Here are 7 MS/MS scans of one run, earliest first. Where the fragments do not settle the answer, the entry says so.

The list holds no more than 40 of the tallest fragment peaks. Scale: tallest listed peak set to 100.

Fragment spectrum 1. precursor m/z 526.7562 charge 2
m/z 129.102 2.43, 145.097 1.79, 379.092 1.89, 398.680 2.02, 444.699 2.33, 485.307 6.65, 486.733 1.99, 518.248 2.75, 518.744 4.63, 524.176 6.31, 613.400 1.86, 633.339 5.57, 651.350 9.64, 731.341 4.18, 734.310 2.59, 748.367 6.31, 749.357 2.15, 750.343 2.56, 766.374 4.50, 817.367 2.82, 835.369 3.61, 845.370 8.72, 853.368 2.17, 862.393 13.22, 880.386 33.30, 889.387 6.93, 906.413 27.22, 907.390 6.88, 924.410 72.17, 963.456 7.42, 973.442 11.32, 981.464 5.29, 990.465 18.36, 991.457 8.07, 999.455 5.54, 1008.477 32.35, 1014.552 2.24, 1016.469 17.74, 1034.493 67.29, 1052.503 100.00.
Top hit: ATNDKPLQK + a calcium ion in place of two protons (+37.947 Da) (site open)
Reliability: 75%
Runners-up: something else (25%)
Observed mass: 1051.498 Da
Labelled peaks:
  485.307 y4+
  613.400 y5+
  766.374 y6+
  981.464 y8+
  129.102 y1-H2O+
  748.367 y6-H2O+
  963.456 y8-H2O+
  444.699 b8-H2O++
  145.097 a2+
  1052.503 p+

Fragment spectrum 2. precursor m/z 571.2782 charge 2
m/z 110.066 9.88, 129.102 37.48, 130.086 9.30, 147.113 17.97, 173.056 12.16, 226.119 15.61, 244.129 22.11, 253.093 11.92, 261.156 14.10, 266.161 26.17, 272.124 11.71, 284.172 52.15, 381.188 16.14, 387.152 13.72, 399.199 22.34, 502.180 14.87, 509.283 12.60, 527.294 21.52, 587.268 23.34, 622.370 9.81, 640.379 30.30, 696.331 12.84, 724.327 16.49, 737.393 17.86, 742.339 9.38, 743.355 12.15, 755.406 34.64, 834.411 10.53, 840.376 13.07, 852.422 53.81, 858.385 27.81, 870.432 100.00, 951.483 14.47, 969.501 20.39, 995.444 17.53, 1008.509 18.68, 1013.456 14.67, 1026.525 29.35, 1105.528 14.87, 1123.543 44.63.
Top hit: N(+0.98)GVDDIKDHK
Reliability: 99%
Bond coverage: 9 of 9
Observed mass: 1140.542 Da
Residues whose order the peaks leave open: none
Labelled peaks:
  147.113 y1+
  284.172 y2+
  399.199 y3+
  527.294 y4+
  640.379 y5+
  755.406 y6+
  870.432 y7+
  969.501 y8+
  1026.525 y9+
  173.056 b2+
  272.124 b3+
  387.152 b4+
  502.180 b5+
  743.355 b7+
  858.385 b8+
  995.444 b9+
  129.102 y1-H2O+
  130.086 y1-NH3+
  266.161 y2-H2O+
  381.188 y3-H2O+
  509.283 y4-H2O+
  622.370 y5-H2O+
  737.393 y6-H2O+
  852.422 y7-H2O+
  951.483 y8-H2O+
  1008.509 y9-H2O+
  840.376 b8-H2O+
  244.129 a3+
  253.093 DH internal

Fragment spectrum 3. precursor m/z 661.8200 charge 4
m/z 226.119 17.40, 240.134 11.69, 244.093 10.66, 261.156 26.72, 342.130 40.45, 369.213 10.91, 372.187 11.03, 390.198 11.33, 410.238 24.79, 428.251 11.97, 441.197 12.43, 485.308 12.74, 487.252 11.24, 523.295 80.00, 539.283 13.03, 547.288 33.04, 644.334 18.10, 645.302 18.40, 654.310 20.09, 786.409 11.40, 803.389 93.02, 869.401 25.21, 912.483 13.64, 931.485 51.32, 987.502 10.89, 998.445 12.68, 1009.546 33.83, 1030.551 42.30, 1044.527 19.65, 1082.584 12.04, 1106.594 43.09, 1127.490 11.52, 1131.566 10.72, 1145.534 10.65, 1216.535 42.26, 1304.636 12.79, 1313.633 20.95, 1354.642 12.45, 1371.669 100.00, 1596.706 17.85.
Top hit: unassigned
Observed mass: 2643.251 Da

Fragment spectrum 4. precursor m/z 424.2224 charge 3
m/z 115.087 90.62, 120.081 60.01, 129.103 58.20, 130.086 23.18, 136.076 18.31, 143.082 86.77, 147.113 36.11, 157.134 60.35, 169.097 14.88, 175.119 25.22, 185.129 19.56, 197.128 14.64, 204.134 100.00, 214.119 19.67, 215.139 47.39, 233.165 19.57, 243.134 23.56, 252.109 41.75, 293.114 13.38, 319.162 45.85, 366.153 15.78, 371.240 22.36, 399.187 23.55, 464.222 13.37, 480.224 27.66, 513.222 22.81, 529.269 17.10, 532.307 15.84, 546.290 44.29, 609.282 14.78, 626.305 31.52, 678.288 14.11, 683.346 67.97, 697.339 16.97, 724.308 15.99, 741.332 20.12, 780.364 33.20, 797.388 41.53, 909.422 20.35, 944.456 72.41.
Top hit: AAALFNHNIN(+0.98)GK
Reliability: 99%
Bond coverage: 9 of 11
Observed mass: 1269.645 Da
Residues whose order the peaks leave open: N8-I9
Labelled peaks:
  147.113 y1+
  204.134 y2+
  319.162 y3+
  546.290 y5+
  683.346 y6+
  797.388 y7+
  944.456 y8+
  529.269 y9++
  143.082 b2+
  214.119 b3+
  129.103 y1-H2O+
  130.086 y1-NH3+
  780.364 y7-NH3+
  464.222 y8-NH3++
  115.087 a2+
  157.134 AL-CO internal
  185.129 AL internal
  252.109 NH internal
  366.153 NHN internal
  513.222 FNHN internal
  120.081 imm F

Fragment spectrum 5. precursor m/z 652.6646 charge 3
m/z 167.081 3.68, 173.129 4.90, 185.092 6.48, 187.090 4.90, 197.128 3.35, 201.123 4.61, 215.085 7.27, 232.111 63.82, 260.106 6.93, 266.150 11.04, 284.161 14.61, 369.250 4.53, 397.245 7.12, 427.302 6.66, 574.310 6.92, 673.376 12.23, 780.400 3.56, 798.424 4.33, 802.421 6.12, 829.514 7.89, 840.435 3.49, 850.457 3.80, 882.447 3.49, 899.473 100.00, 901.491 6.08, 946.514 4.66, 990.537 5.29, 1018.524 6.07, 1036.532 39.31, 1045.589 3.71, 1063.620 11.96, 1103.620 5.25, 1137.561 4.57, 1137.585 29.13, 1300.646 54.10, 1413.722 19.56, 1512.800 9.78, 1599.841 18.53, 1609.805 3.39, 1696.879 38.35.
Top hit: C(+57.02)VPSVIYTHPEVGWVGR
Reliability: 99%
Bond coverage: 11 of 16
Observed mass: 1954.972 Da
Cleavage: one end was not made by the enzyme
Residues whose order the peaks leave open: C1-V2, G13-R17
Labelled peaks:
  574.310 y5+
  673.376 y6+
  802.421 y7+
  899.473 y8+
  1036.532 y9+
  1137.585 y10+
  1300.646 y11+
  1413.722 y12+
  1512.800 y13+
  1599.841 y14+
  1696.879 y15+
  260.106 b2+
  882.447 y8-NH3+
  1018.524 y9-H2O+
  840.435 y15-NH3++
  232.111 a2+
  167.081 PS-H2O internal
  185.092 PS internal
  197.128 VP internal
  266.150 VPS-H2O internal
  284.161 VPS internal
  397.245 PSVI internal

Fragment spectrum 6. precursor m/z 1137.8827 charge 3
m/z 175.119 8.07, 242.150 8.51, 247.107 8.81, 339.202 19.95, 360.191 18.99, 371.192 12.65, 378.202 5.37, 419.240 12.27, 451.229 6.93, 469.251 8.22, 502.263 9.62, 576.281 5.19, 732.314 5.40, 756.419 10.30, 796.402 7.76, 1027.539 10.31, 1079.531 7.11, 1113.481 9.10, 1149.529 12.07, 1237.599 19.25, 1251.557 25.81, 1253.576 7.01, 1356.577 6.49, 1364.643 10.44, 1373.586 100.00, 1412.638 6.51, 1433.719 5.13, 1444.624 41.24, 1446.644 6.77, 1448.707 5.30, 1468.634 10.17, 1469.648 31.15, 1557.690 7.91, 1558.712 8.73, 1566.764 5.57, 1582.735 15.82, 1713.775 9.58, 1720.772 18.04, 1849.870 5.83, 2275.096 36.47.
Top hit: IQEIQPEPGTSLM(+15.99)EYITTIN(+0.98)GC(+57.02)YPEEIIR
Reliability: 50%
Runners-up: IQEIQPEP(+15.99)GTSLMEYITTIN(+0.98)GC(+57.02)YPEEIIR (35%); something else (15%)
Observed mass: 3410.626 Da
Labelled peaks (best match):
  175.119 y1+
  756.419 y6+
  1079.531 y8+
  1251.557 y10+
  1364.643 y11+
  1566.764 y13+
  242.150 b2+
  371.192 b3+

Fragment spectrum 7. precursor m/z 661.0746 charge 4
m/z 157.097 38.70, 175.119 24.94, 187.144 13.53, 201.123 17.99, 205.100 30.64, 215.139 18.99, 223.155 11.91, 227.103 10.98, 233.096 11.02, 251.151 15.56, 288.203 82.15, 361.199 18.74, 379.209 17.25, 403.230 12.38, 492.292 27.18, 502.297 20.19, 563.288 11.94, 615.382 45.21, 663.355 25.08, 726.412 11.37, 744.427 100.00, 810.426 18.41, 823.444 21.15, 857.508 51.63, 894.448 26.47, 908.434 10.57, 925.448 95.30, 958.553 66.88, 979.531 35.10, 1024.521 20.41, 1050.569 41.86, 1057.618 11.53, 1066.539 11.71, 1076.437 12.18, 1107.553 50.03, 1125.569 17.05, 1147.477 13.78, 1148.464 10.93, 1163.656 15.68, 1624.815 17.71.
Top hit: TMMYQHADMAGAAVIAGVFK(+57.02)ALC(+57.02)K
Reliability: 30%
Runners-up: TMMYQHADMAGAAVIAGVFKALC(+57.02)K(+57.02) (5%); something else (65%)
Observed mass: 2640.269 Da
Labelled peaks (best match):
  823.444 y6+
  979.531 y8+
  1050.569 y9+
  1163.656 y10+
  233.096 b2+
  205.100 a2+

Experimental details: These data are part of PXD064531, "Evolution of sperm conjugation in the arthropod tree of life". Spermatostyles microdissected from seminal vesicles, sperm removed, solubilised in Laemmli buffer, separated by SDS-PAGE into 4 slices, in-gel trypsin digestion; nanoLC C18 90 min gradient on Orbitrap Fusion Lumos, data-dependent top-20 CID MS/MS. Sample details: organism: Cuerna striata; material: spermatostyles (pooled from several males); extract: SDS-PAGE gel slice, in-gel tryptic digest; fraction: gel slice 3. Digestion protease: trypsin. MS/MS acquired on Orbitrap Fusion Lumos.